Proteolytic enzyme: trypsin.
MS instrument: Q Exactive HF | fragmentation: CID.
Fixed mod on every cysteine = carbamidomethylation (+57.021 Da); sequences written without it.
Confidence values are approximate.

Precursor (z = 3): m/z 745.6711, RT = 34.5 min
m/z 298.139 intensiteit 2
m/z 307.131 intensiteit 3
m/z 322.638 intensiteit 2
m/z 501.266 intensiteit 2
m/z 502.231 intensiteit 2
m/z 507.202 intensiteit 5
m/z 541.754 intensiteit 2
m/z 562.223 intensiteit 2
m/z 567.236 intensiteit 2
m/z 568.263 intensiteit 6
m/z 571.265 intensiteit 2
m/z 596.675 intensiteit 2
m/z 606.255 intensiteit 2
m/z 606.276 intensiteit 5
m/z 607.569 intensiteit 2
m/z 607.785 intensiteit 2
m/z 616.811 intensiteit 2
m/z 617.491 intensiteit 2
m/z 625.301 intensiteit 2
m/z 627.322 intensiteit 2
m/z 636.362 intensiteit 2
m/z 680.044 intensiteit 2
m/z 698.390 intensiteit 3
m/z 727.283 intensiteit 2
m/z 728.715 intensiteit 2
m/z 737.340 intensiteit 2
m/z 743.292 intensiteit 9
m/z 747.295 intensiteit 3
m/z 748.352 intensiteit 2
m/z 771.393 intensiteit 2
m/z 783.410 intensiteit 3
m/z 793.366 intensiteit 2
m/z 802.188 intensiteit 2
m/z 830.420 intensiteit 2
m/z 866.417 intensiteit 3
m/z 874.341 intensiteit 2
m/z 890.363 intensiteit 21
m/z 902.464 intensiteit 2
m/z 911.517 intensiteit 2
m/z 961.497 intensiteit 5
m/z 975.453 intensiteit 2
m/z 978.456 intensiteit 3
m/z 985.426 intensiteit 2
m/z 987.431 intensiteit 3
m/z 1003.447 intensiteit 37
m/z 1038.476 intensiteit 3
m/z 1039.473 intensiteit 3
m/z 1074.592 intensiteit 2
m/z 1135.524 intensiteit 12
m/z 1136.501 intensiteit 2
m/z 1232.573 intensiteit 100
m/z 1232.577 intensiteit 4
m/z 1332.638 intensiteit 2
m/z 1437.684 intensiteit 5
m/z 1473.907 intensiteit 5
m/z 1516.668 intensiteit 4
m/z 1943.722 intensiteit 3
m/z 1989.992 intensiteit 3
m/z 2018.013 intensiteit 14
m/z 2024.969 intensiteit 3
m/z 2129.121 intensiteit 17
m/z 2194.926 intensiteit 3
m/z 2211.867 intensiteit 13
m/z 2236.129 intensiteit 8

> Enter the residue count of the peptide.
Peptide length = 19 residues.

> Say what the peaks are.
1232.57 [y11] | 1003.45 [b8] | 890.36 [b7] | 1135.52 [y10] | 743.29 [b6] | 568.26 [y10^2] | 606.28 [y5] | 507.20 [y4] | 1516.67 [b13] | 1039.47 [y9 isotope] | 1038.48 [y9] | 866.42 [y7] | 985.43 [b8-H2O] | 502.23 [b8^2] | 541.75 [b9-H2O^2] | 975.45 [a8] | 607.79 [y11-H2O^2]

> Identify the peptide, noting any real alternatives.
WHTCSAFLPPGDFLVCGDR [confident]

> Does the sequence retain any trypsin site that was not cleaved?
None.

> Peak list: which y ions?
y4, y5, y7, y9, y10 and y11.

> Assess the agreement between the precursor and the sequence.
Error -5.5 ppm vs. calculated m/z 745.6752.